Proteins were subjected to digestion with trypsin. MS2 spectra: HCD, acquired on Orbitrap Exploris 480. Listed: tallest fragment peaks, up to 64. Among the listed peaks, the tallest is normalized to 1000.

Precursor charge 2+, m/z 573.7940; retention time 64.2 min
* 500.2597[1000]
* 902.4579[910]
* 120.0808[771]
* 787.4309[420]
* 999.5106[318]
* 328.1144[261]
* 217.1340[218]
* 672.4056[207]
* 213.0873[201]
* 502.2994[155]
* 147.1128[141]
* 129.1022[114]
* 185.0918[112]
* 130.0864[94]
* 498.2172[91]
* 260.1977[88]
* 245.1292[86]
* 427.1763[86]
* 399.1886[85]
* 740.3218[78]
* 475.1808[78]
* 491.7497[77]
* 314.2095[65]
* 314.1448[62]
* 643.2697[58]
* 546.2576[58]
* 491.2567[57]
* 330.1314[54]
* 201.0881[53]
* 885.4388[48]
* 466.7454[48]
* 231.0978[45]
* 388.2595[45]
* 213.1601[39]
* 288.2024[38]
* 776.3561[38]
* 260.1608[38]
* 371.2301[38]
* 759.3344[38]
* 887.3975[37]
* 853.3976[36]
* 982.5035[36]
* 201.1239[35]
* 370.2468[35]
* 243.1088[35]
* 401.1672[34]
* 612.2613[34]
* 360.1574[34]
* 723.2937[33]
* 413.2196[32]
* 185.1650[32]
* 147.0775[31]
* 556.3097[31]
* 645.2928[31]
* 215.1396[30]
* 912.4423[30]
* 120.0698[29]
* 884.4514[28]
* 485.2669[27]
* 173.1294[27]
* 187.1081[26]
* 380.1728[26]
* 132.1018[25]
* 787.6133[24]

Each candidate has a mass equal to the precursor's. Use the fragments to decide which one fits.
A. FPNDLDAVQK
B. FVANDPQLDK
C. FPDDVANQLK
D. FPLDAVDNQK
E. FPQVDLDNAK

C
Ion matches (b and y): 5 for A, 4 for B, 15 for C, 5 for D and 5 for E.

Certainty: 0.99
Annotation: imm. F at 120.0808, y1-H2O+ at 129.1022, y1-NH3+ at 130.0864, y1+ at 147.1128, internal PD-CO at 185.0918, internal PD at 213.0873, a2+ at 217.1340, internal NQ at 243.1088, b2+ at 245.1292, y2+ at 260.1977, internal ANQ at 314.1448, internal PDD at 328.1144, internal DDV at 330.1314, b3+ at 360.1574, y3-H2O+ at 370.2468, y3-NH3+ at 371.2301, y3+ at 388.2595, internal DDVA at 401.1672, b4+ at 475.1808, y4-NH3+ at 485.2669, y9-H2O++ at 491.2567, y9-NH3++ at 491.7497, internal PDDVA at 498.2172, y9++ at 500.2597, y4+ at 502.2994, y5-NH3+ at 556.3097, internal PDDVAN at 612.2613, b6+ at 645.2928, y6+ at 672.4056, b7+ at 759.3344, y7+ at 787.4309, y8-H2O+ at 884.4514, y8-NH3+ at 885.4388, b8+ at 887.3975, y8+ at 902.4579, y9+ at 999.5106